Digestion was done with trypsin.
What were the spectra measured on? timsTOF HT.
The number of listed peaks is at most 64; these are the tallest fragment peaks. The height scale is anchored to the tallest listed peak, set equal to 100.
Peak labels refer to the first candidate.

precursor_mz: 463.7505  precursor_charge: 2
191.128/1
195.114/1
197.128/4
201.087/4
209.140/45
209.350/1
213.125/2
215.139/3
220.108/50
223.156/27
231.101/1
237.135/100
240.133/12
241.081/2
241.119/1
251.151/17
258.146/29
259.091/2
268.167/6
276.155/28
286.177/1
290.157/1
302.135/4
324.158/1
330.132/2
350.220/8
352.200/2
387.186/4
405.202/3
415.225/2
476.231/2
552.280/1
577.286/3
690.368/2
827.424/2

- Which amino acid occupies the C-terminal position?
  Lysine (K).

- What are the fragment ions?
  - y2, 276.155
- y3, 405.202
- y4, 476.231
- y5, 577.286
- y6, 690.368
- y7, 827.424
- b2, 237.135
- b3, 350.220
- y2-H2O, 258.146
- y3-H2O, 387.186
- a2, 209.140
- LT-H2O internal, 197.128
- AE internal, 201.087
- LT internal, 215.139
- HL-CO internal, 223.156
- EE-H2O internal, 241.081
- HL internal, 251.151
- EE internal, 259.091
- LTA-H2O internal, 268.167
- LTA internal, 286.177
- TAE internal, 302.135
- AEE internal, 330.132
- HLT internal, 352.200

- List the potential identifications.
  #1 VHLTAEEK, firm

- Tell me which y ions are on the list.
  y2, y3, y4, y5, y6 and y7.

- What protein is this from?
  Hemoglobin subunit beta (HBB, P60524, Canis lupus), residues 1 to 8; it is shared, with other genes numbering 5.